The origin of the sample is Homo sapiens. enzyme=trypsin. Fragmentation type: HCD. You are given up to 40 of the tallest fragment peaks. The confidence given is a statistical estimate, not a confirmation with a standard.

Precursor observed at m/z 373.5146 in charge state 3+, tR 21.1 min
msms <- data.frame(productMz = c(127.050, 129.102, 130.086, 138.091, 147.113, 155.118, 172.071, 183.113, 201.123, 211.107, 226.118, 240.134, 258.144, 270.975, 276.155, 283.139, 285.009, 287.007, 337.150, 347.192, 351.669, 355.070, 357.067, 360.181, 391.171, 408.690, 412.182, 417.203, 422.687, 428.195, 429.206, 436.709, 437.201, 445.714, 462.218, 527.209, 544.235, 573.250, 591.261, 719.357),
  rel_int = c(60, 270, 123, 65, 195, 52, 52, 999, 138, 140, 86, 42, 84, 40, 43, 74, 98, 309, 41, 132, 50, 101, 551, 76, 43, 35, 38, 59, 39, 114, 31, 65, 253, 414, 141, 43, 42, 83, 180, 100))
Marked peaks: y1-H2O = 129.102; y1-NH3 = 130.086; y1 = 147.113; GN internal = 172.071; a2 = 201.123; b2-H2O = 211.107; a3 = 258.144; y2 = 276.155; y3 = 347.192; y6-NH3++ = 351.669; y6++ = 360.181; y7-NH3++ = 408.690; y7++ = 417.203; GNKE internal = 429.206; y8-H2O++ = 436.709; y8-NH3++ = 437.201; y8++ = 445.714; y4 = 462.218; y5-H2O = 573.250; y5 = 591.261; y6 = 719.357
Putative peptide: EVGNKEDAEK
Certainty: very strong, 99%
Calculated mass: 1117.5251 Da
Precursor error: -2.8 ppm
Organism: Homo sapiens
Neutral mass: 1117.522 Da